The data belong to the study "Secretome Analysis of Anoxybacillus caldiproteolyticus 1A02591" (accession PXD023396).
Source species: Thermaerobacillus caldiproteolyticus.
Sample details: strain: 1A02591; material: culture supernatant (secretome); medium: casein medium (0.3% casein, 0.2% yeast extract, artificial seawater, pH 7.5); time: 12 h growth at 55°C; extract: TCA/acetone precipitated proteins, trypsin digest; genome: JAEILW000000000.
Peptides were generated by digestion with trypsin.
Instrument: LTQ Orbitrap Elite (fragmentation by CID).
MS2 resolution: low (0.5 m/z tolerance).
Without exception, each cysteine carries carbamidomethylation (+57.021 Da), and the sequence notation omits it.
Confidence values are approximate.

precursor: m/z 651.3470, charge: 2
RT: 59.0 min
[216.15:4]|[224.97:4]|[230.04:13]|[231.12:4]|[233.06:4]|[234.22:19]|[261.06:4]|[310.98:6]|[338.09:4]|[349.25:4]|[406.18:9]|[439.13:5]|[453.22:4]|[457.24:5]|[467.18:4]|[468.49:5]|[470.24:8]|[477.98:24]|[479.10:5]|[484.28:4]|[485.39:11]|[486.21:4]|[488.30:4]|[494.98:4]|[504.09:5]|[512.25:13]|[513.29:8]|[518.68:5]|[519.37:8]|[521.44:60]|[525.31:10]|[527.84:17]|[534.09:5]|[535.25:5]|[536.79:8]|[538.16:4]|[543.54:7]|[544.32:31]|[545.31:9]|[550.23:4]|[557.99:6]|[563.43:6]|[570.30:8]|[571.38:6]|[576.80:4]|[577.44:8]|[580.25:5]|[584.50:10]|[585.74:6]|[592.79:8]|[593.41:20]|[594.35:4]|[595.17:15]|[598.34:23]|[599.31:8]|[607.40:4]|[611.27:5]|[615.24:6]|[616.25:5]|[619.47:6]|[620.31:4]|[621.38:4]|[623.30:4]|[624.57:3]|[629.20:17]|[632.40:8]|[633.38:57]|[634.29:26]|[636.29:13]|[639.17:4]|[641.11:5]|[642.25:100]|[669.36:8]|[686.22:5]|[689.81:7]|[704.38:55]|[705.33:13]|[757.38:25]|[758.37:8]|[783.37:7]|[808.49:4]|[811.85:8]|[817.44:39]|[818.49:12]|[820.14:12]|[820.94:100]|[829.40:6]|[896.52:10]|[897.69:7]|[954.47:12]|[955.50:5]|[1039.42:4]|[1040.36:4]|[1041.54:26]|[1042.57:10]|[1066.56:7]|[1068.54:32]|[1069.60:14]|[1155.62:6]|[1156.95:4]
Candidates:
1. LFSHLANIGDSK, probability 0.99
Chemical formula: C58H92N16O18 | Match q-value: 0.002 | Protein: O-succinylhomoserine sulfhydrylase (HNR31_001906, A0A7V9Z6W7) | Position in protein: 365-376 | Protein's organism: Thermaerobacillus caldiproteolyticus | Neutral mass: 1300.679 Da | Residues whose order the peaks leave open: L1-F2
Fragment ions: 216.15: y2-H2O; 234.22: y2; 349.25: y3; 406.18: y4; 457.24: a4; 467.18: b4-H2O; 477.98: y9 2+; 485.39: b4; 486.21: b4 iso1; 512.25: y10-H2O 2+; 519.37: y5; 521.44: y10 2+; 570.30: a5; 580.25: b5-H2O; 598.34: b5; 599.31: b5 iso1; 615.24: y6-H2O; 633.38: y6; 634.29: y6 iso1; 642.25: parent-H2O 2+; 669.36: b6; 704.38: y7; 705.33: y7 iso1; 783.37: b7; 817.44: y8; 818.49: y8 iso1; 896.52: b8; 897.69: b8 iso1; 954.47: y9; 955.50: y9 iso1; 1041.54: y10; 1042.57: y10 iso1; 1068.54: b10; 1069.60: b10 iso1; 1155.62: b11